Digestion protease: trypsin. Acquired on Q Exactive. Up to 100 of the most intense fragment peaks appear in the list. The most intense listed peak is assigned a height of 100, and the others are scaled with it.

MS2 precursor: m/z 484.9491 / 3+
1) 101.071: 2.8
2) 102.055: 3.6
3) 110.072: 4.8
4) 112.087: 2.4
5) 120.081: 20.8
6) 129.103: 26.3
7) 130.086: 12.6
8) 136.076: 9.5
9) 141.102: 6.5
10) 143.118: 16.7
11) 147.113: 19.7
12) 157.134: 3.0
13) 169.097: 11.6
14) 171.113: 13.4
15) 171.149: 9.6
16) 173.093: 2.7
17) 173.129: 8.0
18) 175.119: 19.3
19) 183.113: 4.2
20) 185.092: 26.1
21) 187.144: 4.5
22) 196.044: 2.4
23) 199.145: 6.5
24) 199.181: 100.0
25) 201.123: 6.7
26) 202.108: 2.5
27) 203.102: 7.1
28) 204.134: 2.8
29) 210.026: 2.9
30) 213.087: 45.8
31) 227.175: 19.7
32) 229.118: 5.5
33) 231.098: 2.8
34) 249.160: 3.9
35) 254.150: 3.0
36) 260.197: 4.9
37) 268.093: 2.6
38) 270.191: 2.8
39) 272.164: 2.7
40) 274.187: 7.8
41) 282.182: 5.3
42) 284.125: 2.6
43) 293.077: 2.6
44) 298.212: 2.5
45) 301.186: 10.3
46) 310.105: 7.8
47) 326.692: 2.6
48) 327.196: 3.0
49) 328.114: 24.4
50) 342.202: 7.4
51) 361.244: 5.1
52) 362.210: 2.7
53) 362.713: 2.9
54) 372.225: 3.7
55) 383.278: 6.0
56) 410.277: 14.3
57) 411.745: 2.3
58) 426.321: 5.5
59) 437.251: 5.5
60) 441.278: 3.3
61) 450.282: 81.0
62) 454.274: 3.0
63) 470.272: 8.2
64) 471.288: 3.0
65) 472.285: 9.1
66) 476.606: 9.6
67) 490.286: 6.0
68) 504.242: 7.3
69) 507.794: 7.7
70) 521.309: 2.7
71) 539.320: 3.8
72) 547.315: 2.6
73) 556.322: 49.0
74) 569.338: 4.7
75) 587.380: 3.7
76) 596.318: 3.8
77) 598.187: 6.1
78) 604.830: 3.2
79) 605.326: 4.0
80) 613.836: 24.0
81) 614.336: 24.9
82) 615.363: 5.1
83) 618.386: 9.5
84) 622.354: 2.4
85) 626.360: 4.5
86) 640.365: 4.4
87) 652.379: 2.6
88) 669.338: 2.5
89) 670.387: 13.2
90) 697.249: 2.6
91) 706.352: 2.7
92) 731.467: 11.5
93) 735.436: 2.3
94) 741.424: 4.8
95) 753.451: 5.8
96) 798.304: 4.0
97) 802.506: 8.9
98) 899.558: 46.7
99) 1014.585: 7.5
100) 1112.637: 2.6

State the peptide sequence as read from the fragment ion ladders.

Since the precursor at m/z 484.9491 has charge 3+, its neutral mass is 1451.825 Da.

y ions, from the C-terminus, starting at water plus a proton (19.018):
y1 147.113: +128.095 = K
y2 260.197: +113.084 = L/I
y3 361.244: +101.047 = T
y4 490.286: +129.042 = E
y5 618.386: +128.100 = K
y6 731.467: +113.081 = L/I
y7 802.506: +71.039 = A
y8 899.558: +97.052 = P
y9 1014.585: +115.027 = D
Intact peptide (MH+) less the final y ion: 438.25 = an unread stretch

b-ion ladder, read starting at the N-terminus, from a single proton (1.007):
b2 227.175: +226.168 = tentatively L/I + L/I
b3 342.202: +115.027 = D

The complement of y 1014.585 lies 97.05 from b 342.202: P

These steps get as far as <226.168>DPDPALKETLK, leaving the gaps open. Any L could be I.

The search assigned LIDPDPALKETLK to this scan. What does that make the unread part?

LI weighs 226.168, for the gap of 226.168.
Total: 1451.824 Da calculated, 1451.825 Da from the precursor.

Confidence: firm, 99%
Labelled peaks: 147.113 -> y1, 260.197 -> y2, 361.244 -> y3, 490.286 -> y4, 618.386 -> y5, 731.467 -> y6, 802.506 -> y7, 899.558 -> y8, 450.282 -> y8²⁺, 1014.585 -> y9, 507.794 -> y9²⁺, 556.322 -> y10²⁺, 613.836 -> y11²⁺, 227.175 -> b2, 342.202 -> b3, 129.103 -> y1-H2O, 130.086 -> y1-NH3, 301.186 -> y5-NH3²⁺, 441.278 -> y8-H2O²⁺, 547.315 -> y10-H2O²⁺, 604.830 -> y11-H2O²⁺, 605.326 -> y11-NH3²⁺, 199.181 -> a2, 141.102 -> internal-PA-CO, 169.097 -> internal-PA, 185.092 -> internal-DP-CO, 201.123 -> internal-ID-CO, 203.102 -> internal-ET-CO, 213.087 -> internal-DP, 229.118 -> internal-ID, 231.098 -> internal-ET, 282.182 -> internal-PAL, 284.125 -> internal-DPA, 328.114 -> internal-DPD, 410.277 -> internal-PALK, 539.320 -> internal-PALKE, 622.354 -> internal-PDPALK, 640.365 -> internal-PALKET, 102.055 -> E immonium, 614.336 -> y11²⁺ M+1